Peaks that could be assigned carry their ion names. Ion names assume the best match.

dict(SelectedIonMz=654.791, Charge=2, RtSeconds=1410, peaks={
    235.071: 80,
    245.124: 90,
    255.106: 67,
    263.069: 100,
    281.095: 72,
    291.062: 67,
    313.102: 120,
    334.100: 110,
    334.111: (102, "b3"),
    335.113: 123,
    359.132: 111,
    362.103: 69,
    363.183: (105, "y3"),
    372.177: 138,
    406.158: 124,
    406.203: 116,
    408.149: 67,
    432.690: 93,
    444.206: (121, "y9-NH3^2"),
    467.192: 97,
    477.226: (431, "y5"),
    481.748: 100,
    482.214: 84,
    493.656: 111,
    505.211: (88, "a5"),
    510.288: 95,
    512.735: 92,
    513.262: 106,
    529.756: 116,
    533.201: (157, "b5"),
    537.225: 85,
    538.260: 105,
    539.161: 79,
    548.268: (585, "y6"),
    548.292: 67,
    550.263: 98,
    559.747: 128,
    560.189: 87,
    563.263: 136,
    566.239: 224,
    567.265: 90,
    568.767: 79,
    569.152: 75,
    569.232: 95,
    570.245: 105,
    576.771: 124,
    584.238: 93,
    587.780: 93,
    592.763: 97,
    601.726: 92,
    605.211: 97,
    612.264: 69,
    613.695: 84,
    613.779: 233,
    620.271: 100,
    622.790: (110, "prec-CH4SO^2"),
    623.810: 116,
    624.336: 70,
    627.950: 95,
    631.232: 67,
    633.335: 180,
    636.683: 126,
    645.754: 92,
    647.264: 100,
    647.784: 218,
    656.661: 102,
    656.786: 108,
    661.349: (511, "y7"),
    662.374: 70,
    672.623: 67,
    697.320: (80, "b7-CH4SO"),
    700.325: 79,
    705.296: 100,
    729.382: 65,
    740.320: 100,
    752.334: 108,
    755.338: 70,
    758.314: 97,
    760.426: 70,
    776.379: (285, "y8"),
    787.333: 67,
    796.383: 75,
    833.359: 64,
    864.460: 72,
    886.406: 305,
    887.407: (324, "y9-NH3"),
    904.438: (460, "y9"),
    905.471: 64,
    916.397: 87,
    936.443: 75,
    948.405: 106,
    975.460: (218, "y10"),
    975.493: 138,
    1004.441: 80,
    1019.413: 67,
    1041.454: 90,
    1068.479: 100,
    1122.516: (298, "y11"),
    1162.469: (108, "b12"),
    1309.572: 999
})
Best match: ADM(+15.99)AQDLAGGSEK, 99%
Chemical formula: C51H85N15O23S
Calculated mass: 1307.5663 Da
Cleavages seen: 9 of 12
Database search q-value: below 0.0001
Protein: NAD(+) diphosphatase (CCNA_00267, A0A0H3C5J2)
Taxon: Caulobacter vibrioides
Neutral mass: 1307.567 Da
Order not fixed by the main ion series: A1-D2, S11-E12

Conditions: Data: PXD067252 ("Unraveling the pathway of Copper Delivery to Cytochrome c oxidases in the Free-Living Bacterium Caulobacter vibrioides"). The biological material was derived from Caulobacter vibrioides NA1000. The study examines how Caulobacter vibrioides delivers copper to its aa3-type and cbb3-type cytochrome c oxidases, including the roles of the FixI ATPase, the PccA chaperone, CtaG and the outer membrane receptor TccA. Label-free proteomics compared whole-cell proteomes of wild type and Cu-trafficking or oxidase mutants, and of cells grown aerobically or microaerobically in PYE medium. The sample: strain: NA1000; material: whole cells. Cleavage enzyme: trypsin. For these measurements the instrument was timsTOF Pro.